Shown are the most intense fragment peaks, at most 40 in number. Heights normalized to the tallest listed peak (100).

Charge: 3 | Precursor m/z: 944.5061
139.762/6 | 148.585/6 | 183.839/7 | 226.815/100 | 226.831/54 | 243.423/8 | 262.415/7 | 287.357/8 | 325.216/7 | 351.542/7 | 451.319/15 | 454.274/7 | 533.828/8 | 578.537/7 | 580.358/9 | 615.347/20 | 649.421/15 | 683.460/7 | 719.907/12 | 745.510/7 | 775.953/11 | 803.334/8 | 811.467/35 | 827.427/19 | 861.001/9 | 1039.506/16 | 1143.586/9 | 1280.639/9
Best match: (+304.21)-YFPDPDLQPVIVTDSM(+15.99)IEK(+304.21)
Probability: 90%
PTMs: a TMTpro tag on the N-terminus, oxidation on M16 and a TMTpro tag on K19
Error: +0.2 ppm
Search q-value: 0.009
Species: Bdellovibrio bacteriovorus
Order not shown by the fragments: Y1-F2, P3-D4, P5-D6, L7-Q8, P9-V12, T13-I17
Ions assigned:
139.762/6 <none> | 148.585/6 <none> | 183.839/7 <none> | 226.815/100 <none> | 226.831/54 <none> | 243.423/8 <none> | 262.415/7 <none> | 287.357/8 <none> | 325.216/7 <none> | 351.542/7 <none> | 451.319/15 <y1> | 454.274/7 <none> | 533.828/8 <none> | 578.537/7 <none> | 580.358/9 <y2> | 615.347/20 <b2> | 649.421/15 <none> | 683.460/7 <none> | 719.907/12 <none> | 745.510/7 <none> | 775.953/11 <none> | 803.334/8 <none> | 811.467/35 <none> | 827.427/19 <b4> | 861.001/9 <none> | 1039.506/16 <b6> | 1143.586/9 <y7> | 1280.639/9 <b8>

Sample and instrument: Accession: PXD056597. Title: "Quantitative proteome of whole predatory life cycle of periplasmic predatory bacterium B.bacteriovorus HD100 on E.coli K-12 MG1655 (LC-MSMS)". This sample is of Bdellovibrio bacteriovorus HD100 origin. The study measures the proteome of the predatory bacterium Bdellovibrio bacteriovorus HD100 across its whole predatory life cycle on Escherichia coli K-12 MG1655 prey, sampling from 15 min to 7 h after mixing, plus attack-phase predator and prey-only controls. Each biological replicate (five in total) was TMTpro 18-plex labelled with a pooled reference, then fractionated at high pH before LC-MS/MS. Recorded for this sample: strain: HD100 and K-12 MG1655; material: cell pellet; genotype: wild type; medium: Ca/HEPES buffer. Digest: trypsin. Which instrument? Orbitrap Fusion Lumos.